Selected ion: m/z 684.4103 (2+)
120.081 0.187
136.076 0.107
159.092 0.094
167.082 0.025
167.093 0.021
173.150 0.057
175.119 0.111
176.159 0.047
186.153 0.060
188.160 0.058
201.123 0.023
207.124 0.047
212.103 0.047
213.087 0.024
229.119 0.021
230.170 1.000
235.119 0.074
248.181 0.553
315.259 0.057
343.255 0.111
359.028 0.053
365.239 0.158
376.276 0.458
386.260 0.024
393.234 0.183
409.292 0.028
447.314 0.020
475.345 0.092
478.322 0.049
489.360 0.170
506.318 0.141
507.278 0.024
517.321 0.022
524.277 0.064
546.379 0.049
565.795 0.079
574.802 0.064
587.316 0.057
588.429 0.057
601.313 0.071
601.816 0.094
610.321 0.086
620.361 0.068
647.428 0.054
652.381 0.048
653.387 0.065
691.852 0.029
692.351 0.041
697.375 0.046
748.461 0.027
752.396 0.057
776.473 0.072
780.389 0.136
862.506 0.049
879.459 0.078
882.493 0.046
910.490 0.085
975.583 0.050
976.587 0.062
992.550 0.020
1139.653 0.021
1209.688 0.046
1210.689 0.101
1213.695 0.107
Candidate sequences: {"[TMT6plex]-YLNC[Carbamidomethyl]VLK[TMT6plex]": "confident, 99%"}
Mods: a TMT 6/10/11-plex tag on the N-terminus, carbamidomethylation on C4 and a TMT 6/10/11-plex tag on K7; Elemental formula: C57[13C]8H108N12[15N]2O15S; Theoretical neutral mass: 1366.8048 Da; Precursor mass error: +0.9 ppm; Matched intensity: 46%; Cleavages seen: 6 of 6; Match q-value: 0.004; Organism: Homo sapiens; Termini: one end was not made by the enzyme; Residues whose order the peaks leave open: none
What each peak is:
mz,ion
136.076,imm(Y)
230.170,tag ion
365.239,a1
376.276,y1
393.234,b1
478.322,a2
489.360,y2
506.318,b2
588.429,y3
620.361,b3
748.461,y4
752.396,a4
780.389,b4
862.506,y5
879.459,b5
975.583,y6
992.550,b6

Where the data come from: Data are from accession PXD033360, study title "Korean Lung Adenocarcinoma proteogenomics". Sample organism: Homo sapiens. Conditions of this sample: material: lung tissue; clinical group: never-smoker lung adenocarcinoma without EGFR or ALK alteration; extract: tryptic peptides, high-pH reversed-phase fraction, global proteome; fraction: 22. Protein cleavage by trypsin. Instrument = Q Exactive; fragmentation = HCD.